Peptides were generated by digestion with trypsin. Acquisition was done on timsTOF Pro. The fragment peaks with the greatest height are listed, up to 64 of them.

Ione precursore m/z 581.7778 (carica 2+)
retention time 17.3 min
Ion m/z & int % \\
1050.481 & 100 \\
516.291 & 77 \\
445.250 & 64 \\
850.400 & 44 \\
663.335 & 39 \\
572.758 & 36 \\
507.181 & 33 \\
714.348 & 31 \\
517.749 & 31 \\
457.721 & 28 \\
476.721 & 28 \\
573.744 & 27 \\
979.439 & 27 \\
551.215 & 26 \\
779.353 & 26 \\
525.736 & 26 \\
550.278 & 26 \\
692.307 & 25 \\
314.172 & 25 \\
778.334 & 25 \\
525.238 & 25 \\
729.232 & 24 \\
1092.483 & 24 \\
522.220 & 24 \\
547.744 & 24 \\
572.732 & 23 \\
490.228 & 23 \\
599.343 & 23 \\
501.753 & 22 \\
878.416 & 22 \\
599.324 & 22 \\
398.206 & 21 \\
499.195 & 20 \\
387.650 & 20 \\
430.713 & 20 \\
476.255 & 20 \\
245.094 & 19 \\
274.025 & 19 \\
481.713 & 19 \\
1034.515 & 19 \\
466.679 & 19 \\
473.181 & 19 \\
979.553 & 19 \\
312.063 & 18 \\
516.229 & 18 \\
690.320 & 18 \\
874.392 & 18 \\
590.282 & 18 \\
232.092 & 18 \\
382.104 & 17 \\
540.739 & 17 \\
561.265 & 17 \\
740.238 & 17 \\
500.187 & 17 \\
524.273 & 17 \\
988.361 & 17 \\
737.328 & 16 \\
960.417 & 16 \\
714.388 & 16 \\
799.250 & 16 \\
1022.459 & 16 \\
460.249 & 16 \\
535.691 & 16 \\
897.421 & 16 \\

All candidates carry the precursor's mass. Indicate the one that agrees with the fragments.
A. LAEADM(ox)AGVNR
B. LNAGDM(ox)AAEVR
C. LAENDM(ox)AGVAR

Answer: A, LAEADM(ox)AGVNR.

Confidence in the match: high, 99%
Fragment ions:
  314.172 b3
  445.250 y4
  516.229 y10-H2O^2
  516.291 y5
  525.238 y10^2
  525.736 y10^2 isotope
  599.324 y6-CH4SO
  663.335 y6
  874.392 b9
  960.417 y9-H2O